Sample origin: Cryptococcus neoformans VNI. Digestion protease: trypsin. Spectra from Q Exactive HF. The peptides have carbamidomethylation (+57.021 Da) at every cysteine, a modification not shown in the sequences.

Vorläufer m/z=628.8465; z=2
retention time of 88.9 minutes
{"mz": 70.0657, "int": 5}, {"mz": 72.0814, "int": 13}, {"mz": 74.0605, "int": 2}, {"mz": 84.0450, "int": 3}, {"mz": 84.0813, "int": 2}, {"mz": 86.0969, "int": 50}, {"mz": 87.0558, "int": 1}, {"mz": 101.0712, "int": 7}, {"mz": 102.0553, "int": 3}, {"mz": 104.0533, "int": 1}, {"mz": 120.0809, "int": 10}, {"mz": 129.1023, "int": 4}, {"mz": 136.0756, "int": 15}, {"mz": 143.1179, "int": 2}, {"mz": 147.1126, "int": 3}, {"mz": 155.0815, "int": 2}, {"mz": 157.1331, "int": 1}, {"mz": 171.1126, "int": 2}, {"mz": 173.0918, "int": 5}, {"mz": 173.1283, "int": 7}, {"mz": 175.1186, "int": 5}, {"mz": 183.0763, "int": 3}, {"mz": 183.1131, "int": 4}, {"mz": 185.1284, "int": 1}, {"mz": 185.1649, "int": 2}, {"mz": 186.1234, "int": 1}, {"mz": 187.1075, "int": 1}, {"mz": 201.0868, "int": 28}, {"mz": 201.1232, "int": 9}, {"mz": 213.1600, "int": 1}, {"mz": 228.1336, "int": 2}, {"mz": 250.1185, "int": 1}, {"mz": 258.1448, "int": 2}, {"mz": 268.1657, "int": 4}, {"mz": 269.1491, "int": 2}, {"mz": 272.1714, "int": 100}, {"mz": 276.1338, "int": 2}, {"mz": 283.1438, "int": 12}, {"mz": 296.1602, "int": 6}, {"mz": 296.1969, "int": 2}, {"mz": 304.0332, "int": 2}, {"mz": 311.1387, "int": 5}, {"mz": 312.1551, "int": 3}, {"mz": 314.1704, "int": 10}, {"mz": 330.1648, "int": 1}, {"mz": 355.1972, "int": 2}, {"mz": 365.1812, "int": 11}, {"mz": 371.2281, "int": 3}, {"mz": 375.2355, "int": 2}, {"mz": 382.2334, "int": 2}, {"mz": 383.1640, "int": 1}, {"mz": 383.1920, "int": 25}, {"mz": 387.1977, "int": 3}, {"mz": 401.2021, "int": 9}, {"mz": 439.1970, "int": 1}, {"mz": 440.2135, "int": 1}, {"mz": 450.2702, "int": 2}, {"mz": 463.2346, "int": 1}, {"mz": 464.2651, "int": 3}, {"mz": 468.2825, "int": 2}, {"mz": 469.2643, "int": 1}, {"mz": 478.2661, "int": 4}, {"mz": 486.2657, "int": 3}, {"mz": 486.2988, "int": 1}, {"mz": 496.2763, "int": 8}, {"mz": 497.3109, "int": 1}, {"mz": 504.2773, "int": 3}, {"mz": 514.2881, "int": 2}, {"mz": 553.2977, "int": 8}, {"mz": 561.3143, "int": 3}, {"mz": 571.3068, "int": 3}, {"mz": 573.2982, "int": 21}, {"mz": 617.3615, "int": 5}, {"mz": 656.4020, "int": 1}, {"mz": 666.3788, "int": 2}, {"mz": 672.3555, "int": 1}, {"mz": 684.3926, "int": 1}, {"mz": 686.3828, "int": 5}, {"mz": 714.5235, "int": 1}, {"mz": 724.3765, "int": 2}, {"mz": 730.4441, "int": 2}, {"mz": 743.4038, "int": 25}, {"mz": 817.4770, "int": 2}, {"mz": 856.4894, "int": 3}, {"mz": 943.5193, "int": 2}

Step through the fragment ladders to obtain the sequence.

Neutral mass 1255.678 Da (precursor m/z 628.8465, 2+).

y ions: C-terminus first, starting mass water plus a proton (19.018):
y1 175.1186: +156.1008 = R
y2 272.1714: +97.0528 = P
y3 387.1977: +115.0263 = D
y4 486.2657: +99.0680 = V
y5 573.2982: +87.0325 = S
y6 686.3828: +113.0846 = L/I
y7 743.4038: +57.0210 = G
y8 856.4894: +113.0856 = L/I
y9 943.5193: +87.0299 = S
Last y ion to whole peptide (MH+): 313.17 = an unresolved gap

Series: b; read from: N-terminus; start: a proton (1.007):
b2 201.0868: +200.0795 = a gap that fits A + E (order open)
b3 314.1704: +113.0836 = L/I
b4 401.2021: +87.0317 = S
b5 514.2881: +113.0860 = L/I
b6 571.3068: +57.0187 = G
b7 684.3926: +113.0858 = L/I

That gives [200.0795]LSLGLSVDPR; these steps do not settle the rest. Mass does not tell L from I, so L stands for either.

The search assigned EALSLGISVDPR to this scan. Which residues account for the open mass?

200.0795: EA, 200.080 by calculation
Its calculated mass is 1255.677 Da, and the precursor gives 1255.678.

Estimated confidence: almost certain
Fragment ions:
mz,ion
70.0657,immonium P
72.0814,immonium V
84.0450,immonium E-H2O
86.0969,immonium L/I
102.0553,a1
143.1179,internal-LG-CO
157.1331,internal-AL-CO
171.1126,internal-LG
173.0918,a2
173.1283,internal-LS-CO
175.1186,y1
183.0763,b2-H2O
183.1131,internal-LS-H2O
185.1284,internal-AL
187.1075,internal-SV
201.0868,b2
201.1232,internal-LS
258.1448,internal-SLG
272.1714,y2
296.1602,b3-H2O
312.1551,internal-VDP
314.1704,b3
371.2281,internal-LSLG
383.1920,b4-H2O
387.1977,y3
401.2021,b4
486.2657,y4
496.2763,b5-H2O
514.2881,b5
553.2977,b6-H2O
571.3068,b6
573.2982,y5
666.3788,b7-H2O
684.3926,b7
686.3828,y6
743.4038,y7
856.4894,y8
943.5193,y9